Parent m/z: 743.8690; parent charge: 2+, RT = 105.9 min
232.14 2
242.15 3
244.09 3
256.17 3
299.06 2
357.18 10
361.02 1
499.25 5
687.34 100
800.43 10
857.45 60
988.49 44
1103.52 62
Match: (carb)-VLQDMGLPTGAEGR
Conf.: 85%
Modified residues: carbamylation on the N-terminus; Chemical formula: C61H103N19O22S; Precursor mass error: -0.8 ppm; Cleavages seen: 7 of 13; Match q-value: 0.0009; From protein: Interleukin enhancer-binding factor 3 (ILF3, Q12906); Protein positions: 461-474; Taxon: Homo sapiens; Precursor neutral mass: 1485.723 Da; Stretches of unproven order: V1-L2, P8-E12, G13-R14
What each peak is:
- 232.14: y2
- 242.15: internal LQ
- 244.09: internal QD
- 256.17: b2
- 357.18: internal LQD
- 499.25: b4
- 687.34: y7
- 800.43: y8
- 857.45: y9
- 988.49: y10
- 1103.52: y11

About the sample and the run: The sample derives from Homo sapiens. Sample conditions: clinical group: ovarian cancer metastasis; extract: ECM enrichment, urea solubilization, trypsin digest. The digesting enzyme was trypsin. Instrument = Q Exactive.